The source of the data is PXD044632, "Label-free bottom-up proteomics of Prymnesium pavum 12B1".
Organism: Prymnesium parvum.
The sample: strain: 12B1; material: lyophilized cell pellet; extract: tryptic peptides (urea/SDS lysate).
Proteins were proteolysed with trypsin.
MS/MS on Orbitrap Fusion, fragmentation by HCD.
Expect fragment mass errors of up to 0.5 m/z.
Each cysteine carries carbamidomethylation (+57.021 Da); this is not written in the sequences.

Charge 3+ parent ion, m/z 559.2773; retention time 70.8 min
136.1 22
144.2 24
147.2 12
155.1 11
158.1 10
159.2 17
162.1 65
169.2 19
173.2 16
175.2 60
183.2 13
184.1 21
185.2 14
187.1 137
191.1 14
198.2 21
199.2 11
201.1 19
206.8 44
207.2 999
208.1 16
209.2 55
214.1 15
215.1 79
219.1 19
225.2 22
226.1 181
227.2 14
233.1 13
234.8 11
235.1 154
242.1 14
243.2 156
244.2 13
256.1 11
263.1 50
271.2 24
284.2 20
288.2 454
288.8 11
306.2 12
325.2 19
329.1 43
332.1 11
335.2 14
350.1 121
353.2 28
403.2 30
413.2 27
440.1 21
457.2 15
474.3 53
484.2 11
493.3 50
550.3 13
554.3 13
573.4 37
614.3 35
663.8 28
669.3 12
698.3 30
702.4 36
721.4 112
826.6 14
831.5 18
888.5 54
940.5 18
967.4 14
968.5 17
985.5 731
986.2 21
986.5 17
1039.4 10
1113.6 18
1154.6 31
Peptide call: SFDVNKPGEEVADLR
Confidence in the match: almost certain, 99%
Modifications: none; Molecular formula: C72H114N20O26; Calculated monoisotopic mass: 1674.8213 Da; Precursor error: -6.7 ppm; Matched intensity: 65%; Backbone bonds with an ion: 12 of 14; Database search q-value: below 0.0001; Protein match: protein-synthesizing GTPase (AB1Y20_012832, A0AB34ILW7); Species: Prymnesium parvum; Observed mass: 1674.810 Da; Residues whose order the peaks leave open: S1-F2, N5-K6
Annotated peaks: 175.2 y1 | 207.2 a2 | 235.1 b2 | 271.2 y2-NH3 | 288.2 y2 | 350.1 b3 | 403.2 y3 | 474.3 y4 | 493.3 y9^2+ | 573.4 y5 | 614.3 y11^2+ | 663.8 y12^2+ | 702.4 y6 | 721.4 y13^2+ | 831.5 y7 | 888.5 y8 | 985.5 y9